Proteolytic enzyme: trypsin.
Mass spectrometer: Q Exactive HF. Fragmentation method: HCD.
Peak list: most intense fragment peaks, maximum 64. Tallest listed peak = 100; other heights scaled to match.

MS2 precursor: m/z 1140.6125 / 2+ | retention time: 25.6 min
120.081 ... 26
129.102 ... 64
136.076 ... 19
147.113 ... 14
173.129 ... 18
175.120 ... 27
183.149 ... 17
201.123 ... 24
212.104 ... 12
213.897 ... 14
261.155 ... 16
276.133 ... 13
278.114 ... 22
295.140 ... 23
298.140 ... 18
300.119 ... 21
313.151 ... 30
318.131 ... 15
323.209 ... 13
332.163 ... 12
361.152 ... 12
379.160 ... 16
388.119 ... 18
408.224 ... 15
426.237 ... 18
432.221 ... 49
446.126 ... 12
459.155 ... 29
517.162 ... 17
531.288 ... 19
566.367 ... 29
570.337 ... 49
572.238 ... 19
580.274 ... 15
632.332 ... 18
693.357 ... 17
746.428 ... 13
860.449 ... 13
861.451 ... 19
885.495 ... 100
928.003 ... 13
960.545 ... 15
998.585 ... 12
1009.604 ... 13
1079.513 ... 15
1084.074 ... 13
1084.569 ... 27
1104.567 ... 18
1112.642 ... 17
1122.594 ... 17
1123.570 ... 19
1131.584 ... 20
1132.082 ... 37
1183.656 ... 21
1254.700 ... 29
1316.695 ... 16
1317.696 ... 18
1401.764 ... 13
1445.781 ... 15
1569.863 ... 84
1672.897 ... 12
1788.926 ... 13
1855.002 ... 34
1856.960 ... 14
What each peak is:
immonium F 120.08
y1 175.12
a2 183.15
int. PGG 212.10
int. PGGT 313.15
b5-18 408.22
b5 426.24
y5 570.34
b8-18 693.36
b10-18 861.45
y8 885.50
y18^2 928.00
y9 998.59
y22^2 1084.07
y22^2 13C 1084.57
y10 1112.64
y11 1183.66
y12 1254.70
y13 1401.76
y15 1569.86
y18 1855.00
Plausible peptides:
1. IPGGTPSTPAFAANLPAFPANLR, 99%
Modified residues: none
Calculated monoisotopic mass: 2279.2063 Da
Cleavages seen: 11 of 22
Neutral mass: 2279.210 Da